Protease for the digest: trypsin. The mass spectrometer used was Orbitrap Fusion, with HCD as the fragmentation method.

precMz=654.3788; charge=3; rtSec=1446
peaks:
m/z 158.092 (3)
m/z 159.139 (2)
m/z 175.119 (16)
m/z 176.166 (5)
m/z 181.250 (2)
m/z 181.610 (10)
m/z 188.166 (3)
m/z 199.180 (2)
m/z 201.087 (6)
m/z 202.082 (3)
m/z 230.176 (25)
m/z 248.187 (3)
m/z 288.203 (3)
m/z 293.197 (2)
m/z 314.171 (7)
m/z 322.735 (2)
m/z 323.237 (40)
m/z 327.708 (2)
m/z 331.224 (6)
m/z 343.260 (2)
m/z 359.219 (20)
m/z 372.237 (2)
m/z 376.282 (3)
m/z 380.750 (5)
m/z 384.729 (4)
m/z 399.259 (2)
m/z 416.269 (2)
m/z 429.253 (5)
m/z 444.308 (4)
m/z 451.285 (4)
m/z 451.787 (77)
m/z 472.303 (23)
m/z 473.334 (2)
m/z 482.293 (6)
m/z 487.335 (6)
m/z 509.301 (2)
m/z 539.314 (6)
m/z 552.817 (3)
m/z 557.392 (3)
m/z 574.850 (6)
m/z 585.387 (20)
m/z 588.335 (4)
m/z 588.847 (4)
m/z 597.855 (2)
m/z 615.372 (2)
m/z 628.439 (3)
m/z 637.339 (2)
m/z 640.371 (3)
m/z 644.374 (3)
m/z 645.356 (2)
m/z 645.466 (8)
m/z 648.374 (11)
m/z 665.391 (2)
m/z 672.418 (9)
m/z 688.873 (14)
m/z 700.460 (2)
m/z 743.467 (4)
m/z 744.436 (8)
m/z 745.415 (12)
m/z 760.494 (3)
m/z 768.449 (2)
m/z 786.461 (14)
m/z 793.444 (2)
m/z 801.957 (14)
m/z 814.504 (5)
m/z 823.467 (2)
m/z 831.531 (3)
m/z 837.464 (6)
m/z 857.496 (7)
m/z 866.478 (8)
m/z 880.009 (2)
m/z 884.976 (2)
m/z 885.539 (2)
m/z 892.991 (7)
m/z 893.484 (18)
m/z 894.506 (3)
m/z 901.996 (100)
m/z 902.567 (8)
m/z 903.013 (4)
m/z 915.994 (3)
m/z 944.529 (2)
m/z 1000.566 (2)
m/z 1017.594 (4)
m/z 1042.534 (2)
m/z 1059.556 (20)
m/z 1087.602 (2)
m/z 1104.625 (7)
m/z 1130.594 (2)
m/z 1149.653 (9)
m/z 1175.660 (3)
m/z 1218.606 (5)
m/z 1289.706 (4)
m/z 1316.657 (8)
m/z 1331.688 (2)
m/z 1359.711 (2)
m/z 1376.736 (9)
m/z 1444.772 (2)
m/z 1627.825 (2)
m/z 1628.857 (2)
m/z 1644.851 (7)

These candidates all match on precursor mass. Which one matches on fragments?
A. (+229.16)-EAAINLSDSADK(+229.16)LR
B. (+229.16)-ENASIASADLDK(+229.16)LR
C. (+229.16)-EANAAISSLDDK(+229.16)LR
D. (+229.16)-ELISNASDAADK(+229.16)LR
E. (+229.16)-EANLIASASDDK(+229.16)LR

(+229.16)-ELISNASDAADK(+229.16)LR, choice D. In terms of matched b and y ions, the counts are 13 for A, 10 for B, 10 for C, 33 for D and 10 for E.

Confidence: 99%
What each peak is:
mz,ion
158.092,y1-NH3
175.119,y1
202.082,internal SN
288.203,y2
323.237,y3++
331.224,a1
359.219,b1
372.237,y4-NH3++
380.750,y4++
416.269,y5++
444.308,a2
451.787,y6++
472.303,b2
509.301,y7++
552.817,y8++
557.392,a3
585.387,b3
588.335,y9++
615.372,internal AADK(+229.16)
628.439,y3-NH3
645.356,y10++
645.466,y3
648.374,prec-H2O+++
672.418,b4
688.873,y11++
743.467,y4-NH3
745.415,y12++
760.494,y4
768.449,b5-H2O
786.461,b5
793.444,y13-NH3++
801.957,y13++
814.504,y5-NH3
831.531,y5
837.464,b12++
857.496,b6
885.539,y6-NH3
902.567,y6
944.529,b7
1000.566,y7-NH3
1017.594,y7
1042.534,b8-NH3
1059.556,b8
1087.602,y8-NH3
1104.625,y8
1130.594,b9
1175.660,y9
1289.706,y10
1316.657,b11
1359.711,y11-NH3
1376.736,y11